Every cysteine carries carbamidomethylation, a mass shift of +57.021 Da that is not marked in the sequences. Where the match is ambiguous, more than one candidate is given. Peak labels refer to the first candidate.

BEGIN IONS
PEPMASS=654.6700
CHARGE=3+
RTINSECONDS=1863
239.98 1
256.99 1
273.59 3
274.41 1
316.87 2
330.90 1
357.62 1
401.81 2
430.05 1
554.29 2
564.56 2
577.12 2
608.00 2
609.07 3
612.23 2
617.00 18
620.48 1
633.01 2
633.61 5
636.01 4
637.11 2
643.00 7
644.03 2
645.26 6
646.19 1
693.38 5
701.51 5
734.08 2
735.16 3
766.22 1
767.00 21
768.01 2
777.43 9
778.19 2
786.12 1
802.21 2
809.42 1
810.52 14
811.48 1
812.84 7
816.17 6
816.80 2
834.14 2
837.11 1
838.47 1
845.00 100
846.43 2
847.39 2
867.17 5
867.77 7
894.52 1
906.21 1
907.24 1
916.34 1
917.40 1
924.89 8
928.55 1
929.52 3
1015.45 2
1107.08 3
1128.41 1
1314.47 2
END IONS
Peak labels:
693.38  y13++
767.00  y14++
816.80  y15++
845.00  y16++
924.89  y17++
617.00  y17+++
929.52  b9-H2O
Potential peptides:
* LCGVM(+15.99)AGELGEDINLAKR 99%
PTMs: oxidation on M5
Calculated monoisotopic mass: 1960.9710 Da
Precursor error: +8.7 ppm
From protein: Ribonuclease Y (rny, A0A2T5ILG4)
Precursor neutral mass: 1960.988 Da

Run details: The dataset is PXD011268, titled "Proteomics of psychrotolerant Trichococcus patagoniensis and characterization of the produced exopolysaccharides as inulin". Taxonomy: Trichococcus patagoniensis. Experimental condition: strain: DSM 18806T; material: cells; treatment: growth at 0 °C; extract: French press lysate, in-gel tryptic digest; fraction: gel slice c. Protease for the digest: trypsin. These are CID spectra acquired on LTQ Orbitrap. Fragment tolerance: 0.5 m/z.